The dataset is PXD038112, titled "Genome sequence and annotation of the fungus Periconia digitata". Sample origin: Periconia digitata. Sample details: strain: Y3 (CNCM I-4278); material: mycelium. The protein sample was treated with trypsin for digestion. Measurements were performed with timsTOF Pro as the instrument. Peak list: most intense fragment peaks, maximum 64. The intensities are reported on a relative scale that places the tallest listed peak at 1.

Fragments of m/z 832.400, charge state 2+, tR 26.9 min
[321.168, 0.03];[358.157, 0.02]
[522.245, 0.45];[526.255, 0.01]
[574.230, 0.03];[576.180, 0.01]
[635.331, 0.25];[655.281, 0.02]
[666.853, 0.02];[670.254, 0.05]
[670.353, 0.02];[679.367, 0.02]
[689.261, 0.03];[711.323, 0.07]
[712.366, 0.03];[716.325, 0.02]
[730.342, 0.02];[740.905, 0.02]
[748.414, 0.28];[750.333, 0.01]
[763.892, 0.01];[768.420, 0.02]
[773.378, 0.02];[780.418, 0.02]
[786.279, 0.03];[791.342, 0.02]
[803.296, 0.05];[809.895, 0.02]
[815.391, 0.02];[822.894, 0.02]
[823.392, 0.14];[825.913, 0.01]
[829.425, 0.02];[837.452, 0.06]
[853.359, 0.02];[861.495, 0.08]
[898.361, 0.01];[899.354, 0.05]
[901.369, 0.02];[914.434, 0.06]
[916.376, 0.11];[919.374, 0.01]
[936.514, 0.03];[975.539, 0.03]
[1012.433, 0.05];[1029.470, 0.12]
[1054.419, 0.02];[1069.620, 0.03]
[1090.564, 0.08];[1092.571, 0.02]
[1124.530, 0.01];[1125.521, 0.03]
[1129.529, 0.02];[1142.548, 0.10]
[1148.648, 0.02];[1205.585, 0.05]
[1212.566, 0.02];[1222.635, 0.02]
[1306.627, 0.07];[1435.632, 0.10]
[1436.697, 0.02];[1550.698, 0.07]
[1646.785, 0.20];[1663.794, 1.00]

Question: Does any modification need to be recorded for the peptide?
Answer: Modifications to report: none.

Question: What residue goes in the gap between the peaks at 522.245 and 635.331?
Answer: For a gap of 113.086, the match is leucine or isoleucine (L/I), with residue mass 113.084.

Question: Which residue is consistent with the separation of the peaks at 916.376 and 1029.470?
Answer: Gap 113.094: leucine or isoleucine (L/I), residue mass 113.084.

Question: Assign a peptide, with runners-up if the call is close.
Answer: LDETDDNLLISNSSK (0.99)

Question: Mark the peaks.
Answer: 321.168 = y3+ | 358.157 = b3+ | 522.245 = y5+ | 574.230 = b5+ | 635.331 = y6+ | 689.261 = b6+ | 748.414 = y7+ | 786.279 = b7-NH3+ | 803.296 = b7+ | 823.392 = precursor-H2O++ | 861.495 = y8+ | 898.361 = b8-H2O+ | 899.354 = b8-NH3+ | 916.376 = b8+ | 975.539 = y9+ | 1012.433 = b9-NH3+ | 1029.470 = b9+ | 1090.564 = y10+ | 1124.530 = b10-H2O+ | 1125.521 = b10-NH3+ | 1142.548 = b10+ | 1205.585 = y11+ | 1212.566 = b11-NH3+ | 1306.627 = y12+ | 1550.698 = y14+ | 1663.794 = precursor+

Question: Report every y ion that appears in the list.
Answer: y3, y5, y6, y7, y8, y9, y10, y11, y12 and y14.

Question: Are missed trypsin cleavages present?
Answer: None.

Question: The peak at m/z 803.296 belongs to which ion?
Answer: At m/z 803.296: b7+, corresponding to the first 7 residues (LDETDDN), charge 1+.

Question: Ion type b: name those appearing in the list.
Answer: b3, b5, b6, b7, b8, b9 and b10.